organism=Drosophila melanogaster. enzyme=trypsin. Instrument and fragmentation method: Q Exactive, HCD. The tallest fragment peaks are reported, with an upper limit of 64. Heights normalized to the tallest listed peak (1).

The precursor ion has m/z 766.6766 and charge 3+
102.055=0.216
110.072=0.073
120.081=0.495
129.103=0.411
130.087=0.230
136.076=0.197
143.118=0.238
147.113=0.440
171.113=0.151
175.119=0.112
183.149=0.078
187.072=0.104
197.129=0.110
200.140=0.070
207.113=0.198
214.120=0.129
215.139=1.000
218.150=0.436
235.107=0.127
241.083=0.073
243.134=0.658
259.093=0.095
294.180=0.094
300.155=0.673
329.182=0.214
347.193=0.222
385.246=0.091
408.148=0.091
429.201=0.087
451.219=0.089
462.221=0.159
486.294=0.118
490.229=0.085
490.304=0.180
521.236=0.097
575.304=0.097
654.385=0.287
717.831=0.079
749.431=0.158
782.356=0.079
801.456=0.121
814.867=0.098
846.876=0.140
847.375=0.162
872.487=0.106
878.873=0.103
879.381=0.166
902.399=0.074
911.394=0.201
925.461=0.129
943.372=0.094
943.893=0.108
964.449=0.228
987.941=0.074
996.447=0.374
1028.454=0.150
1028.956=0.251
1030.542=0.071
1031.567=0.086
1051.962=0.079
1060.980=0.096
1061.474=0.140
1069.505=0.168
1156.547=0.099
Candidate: IEGLEEEM[+15.9949]DTM[+15.9949]RQELDEAK (confidence 90%)
Mods: oxidation on M8 and oxidation on M11
Chemical formula: C92H152N24O40S2
Share of listed intensity explained: 53%
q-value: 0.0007
Measured neutral mass: 2297.008 Da
Residues the ladder does not order: I1-E2, L4-E5, E6-E14
Assigned peaks: 215.139 -> a2, 300.155 -> b3, 243.134 -> b2, 147.113 -> y1, 218.150 -> y2, 129.103 -> y1-H2O, 996.447 -> y17-CH4SO(2+), 1028.956 -> y17(2+) M+1, 130.087 -> y1-NH3, 347.193 -> y3, 102.055 -> immonium E, 329.182 -> y3-H2O, 879.381 -> y14(2+) M+1, 847.375 -> y14-CH4SO(2+) M+1, 462.221 -> y4, 1028.454 -> y17(2+), 846.876 -> y14-CH4SO(2+), 878.873 -> y14(2+), 575.304 -> y5, 429.201 -> int. EGLE, 782.356 -> b7-H2O, 200.140 -> y2-H2O